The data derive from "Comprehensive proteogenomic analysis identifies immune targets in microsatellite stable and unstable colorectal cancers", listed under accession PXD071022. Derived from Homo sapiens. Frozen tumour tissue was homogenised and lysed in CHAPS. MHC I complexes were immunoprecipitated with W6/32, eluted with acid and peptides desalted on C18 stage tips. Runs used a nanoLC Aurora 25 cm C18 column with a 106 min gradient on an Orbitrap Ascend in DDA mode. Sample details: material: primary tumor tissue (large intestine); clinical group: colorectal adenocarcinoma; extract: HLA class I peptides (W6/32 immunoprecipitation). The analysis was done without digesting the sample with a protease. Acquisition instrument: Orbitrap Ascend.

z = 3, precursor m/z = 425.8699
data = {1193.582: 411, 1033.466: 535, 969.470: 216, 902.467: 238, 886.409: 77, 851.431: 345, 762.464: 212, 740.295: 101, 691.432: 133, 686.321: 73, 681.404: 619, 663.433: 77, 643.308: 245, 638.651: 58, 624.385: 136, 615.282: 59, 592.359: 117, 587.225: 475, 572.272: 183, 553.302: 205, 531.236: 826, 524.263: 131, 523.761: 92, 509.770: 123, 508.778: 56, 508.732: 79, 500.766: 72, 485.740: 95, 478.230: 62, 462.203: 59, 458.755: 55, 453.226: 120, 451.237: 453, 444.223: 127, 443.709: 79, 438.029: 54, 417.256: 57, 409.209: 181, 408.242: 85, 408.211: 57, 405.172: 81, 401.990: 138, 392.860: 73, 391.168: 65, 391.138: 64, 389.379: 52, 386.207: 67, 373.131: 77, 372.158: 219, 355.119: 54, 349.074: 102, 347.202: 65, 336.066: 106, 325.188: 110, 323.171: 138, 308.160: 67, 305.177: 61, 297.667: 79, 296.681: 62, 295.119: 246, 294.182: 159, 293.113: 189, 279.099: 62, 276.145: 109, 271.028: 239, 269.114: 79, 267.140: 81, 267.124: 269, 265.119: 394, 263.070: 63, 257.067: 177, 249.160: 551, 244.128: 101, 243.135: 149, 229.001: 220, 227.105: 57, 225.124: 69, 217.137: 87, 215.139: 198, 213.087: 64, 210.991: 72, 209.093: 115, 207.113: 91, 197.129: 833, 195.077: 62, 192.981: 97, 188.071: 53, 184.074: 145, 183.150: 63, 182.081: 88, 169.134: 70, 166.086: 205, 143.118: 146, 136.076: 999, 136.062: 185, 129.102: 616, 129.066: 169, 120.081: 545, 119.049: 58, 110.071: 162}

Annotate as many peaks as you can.
mz,ion
166.086,y1 +F
294.182,y2 +K
409.209,y3 +D
572.272,y4 +Y
643.308,y5 +A
386.207,y6²⁺ +K
1033.466,y8 +M[Oxidation]D
243.135,b2 +EI
969.470,y8-CH4SO
225.124,b2-H2O
372.158,b3-H2O
615.282,b5-H2O
686.321,b6-H2O
215.139,a2
391.168,internal M[Oxidation]DK
462.203,internal M[Oxidation]DKA
478.230,internal DKAY
120.081,F immonium
136.076,Y immonium

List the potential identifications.
EIM[Oxidation]DKAYDKF [very strong, 99%]

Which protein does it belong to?
Intermembrane lipid transfer protein VPS13C (VPS13C, Q709C8), residues 740 to 749.